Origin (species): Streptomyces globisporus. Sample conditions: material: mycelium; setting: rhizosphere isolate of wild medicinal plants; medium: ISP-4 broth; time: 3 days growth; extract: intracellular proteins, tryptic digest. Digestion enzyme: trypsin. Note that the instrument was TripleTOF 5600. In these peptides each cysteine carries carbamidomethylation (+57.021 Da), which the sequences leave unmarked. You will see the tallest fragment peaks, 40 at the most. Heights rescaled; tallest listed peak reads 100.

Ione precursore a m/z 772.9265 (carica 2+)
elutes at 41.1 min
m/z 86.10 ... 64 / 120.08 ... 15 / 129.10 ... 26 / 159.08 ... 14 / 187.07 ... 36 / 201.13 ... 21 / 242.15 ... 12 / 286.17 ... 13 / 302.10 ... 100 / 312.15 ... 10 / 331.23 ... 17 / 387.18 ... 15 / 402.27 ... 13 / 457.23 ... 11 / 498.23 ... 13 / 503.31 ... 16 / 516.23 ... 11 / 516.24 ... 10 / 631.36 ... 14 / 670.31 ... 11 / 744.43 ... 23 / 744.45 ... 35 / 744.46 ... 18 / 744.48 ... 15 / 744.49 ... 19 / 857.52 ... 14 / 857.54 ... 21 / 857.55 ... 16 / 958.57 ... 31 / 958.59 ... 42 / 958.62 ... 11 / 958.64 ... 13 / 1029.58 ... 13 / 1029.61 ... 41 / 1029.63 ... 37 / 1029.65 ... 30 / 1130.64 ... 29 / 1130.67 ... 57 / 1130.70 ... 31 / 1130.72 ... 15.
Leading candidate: ADDLTATIIQTALAK (confident)
Calculated mass: 1543.8457 Da; Bonds covered: 10 of 14; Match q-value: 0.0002
Explained peaks:
86.10: imm. L/I
187.07: b2
201.13: y2-NH3
286.17: internal LTA
302.10: b3
331.23: y3
402.27: y4
498.23: b5-H2O
503.31: y5
516.23: b5
670.31: b7-H2O
744.46: y7
857.55: y8
958.59: y9
1029.63: y10
1130.67: y11